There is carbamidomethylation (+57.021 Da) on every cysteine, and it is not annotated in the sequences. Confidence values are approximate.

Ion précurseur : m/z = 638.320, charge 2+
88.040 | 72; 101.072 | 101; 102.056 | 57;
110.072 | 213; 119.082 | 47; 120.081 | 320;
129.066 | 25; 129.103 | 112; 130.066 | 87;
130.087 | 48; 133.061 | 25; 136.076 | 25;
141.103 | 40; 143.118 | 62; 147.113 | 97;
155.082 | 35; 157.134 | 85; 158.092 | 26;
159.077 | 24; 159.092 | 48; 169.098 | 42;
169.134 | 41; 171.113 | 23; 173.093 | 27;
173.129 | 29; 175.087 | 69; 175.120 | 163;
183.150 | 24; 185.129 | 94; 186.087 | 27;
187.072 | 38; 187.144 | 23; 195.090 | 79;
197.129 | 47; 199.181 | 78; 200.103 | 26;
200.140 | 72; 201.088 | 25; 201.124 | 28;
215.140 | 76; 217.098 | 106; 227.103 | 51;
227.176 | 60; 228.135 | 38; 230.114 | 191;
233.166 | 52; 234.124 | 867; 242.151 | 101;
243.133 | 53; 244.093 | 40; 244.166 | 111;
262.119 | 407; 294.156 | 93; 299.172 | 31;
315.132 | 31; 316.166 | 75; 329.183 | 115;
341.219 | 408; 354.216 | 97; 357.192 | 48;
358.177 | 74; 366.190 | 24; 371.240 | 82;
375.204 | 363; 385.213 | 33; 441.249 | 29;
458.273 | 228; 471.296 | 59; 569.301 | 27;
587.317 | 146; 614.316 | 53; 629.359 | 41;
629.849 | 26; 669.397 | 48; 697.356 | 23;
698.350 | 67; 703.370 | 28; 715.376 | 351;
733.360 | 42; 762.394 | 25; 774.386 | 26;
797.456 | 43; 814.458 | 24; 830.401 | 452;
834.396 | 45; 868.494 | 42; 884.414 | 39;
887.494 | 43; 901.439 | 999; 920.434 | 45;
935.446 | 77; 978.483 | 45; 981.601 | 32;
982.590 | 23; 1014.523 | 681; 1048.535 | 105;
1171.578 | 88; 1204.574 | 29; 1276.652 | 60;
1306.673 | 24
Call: NFLADQESPVR
Estimated probability: 99%
Elemental formula: C55H86N16O19 | Calculated monoisotopic mass: 1274.6255 Da | Explained intensity: 59% | Bond coverage: 8 of 10 | Protein match: Phenolphthiocerol synthesis polyketide synthase type I Pks15/1 (SRIMR7_01755, A0ABY3YSW9) | Location: 3955-3965 | Species: Streptomyces rimosus | Neutral mass: 1274.625 Da
Fragment annotation: imm(D) 88.040, imm(Q) 101.072, imm(E) 102.056, imm(F) 120.081, internal LA-CO 157.134, y1-NH3 158.092, internal AD-CO 159.077, internal PV-CO 169.134, y1 175.120, internal LA 185.129, internal AD 187.072, internal PV 197.129, a2 234.124, internal DQ 244.093, b2 262.119, internal ADQ 315.132, y3-NH3 354.216, b3-H2O 357.192, b3-NH3 358.177, y3 371.240, b3 375.204, y4-NH3 441.249, y4 458.273, y5-H2O 569.301, y5 587.317, y6-NH3 698.350, y6 715.376, y7 830.401, y8-NH3 884.414, y8 901.439, y9 1014.523

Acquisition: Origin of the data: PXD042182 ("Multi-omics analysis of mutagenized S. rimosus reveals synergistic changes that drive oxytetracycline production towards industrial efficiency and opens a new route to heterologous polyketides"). Species of origin: Streptomyces rimosus subsp. rimosus. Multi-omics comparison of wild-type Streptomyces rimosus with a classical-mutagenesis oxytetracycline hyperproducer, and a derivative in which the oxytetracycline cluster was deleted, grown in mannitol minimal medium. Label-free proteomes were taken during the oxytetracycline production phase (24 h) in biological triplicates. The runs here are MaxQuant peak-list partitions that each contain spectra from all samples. The digestion used trypsin. Instrument used: Q Exactive HF. Fragments with a clear isotope pattern were recalculated as singly charged ions.